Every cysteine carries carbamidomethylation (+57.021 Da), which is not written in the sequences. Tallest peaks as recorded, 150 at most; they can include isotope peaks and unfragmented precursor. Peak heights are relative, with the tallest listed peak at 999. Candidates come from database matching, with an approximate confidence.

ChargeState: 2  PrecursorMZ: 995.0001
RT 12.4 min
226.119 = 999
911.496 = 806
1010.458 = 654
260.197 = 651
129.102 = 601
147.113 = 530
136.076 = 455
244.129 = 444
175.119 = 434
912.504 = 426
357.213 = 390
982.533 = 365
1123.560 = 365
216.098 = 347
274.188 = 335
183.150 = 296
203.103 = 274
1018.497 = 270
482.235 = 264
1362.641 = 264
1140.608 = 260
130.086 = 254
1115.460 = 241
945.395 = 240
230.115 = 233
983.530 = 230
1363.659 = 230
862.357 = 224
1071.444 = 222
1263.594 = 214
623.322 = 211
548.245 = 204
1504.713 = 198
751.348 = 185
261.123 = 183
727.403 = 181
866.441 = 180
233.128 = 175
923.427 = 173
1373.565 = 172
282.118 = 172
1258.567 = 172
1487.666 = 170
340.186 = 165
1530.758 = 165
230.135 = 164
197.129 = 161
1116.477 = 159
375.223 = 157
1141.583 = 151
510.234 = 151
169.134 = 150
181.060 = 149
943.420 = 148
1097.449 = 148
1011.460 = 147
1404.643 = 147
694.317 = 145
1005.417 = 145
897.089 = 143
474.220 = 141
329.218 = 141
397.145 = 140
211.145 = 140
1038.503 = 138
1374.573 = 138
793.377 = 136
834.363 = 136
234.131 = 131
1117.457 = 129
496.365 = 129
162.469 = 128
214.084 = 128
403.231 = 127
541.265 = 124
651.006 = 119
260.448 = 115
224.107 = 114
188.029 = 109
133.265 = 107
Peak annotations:
  147.113 y1 +K
  260.197 y2 +L
  375.223 y3 +D
  751.348 y7
  923.427 y9 +TA
  1010.458 y10 +S
  1123.560 y11 +L
  1404.643 y14 +SGH
  244.129 b3 +GSV
  357.213 b4 +I
  866.441 b9
  129.102 y1-H2O
  130.086 y1-NH3
  694.317 y14-NH3^2
  226.119 b3-H2O
  329.218 a4
  282.118 SGH internal
  397.145 DSGH internal
  1011.460 y10 13C
Candidates:
- GSVILDSGHLSTASSSDDLK (confidence 99%)
Explained intensity: 34%; Bond coverage: 10 of 19; Protein: Unconventional myosin-XVIIIa (MYO18A, Q92614); Protein positions: 88-107; Neutral mass: 1987.986 Da

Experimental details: The sample was sourced from Homo sapiens. Recorded for this sample: strain: MDA-MB-468; material: cell lysate; extract: anti-Flag immunopurification, on-bead digest. Digested with trypsin. Measured on Q Exactive Plus (HCD).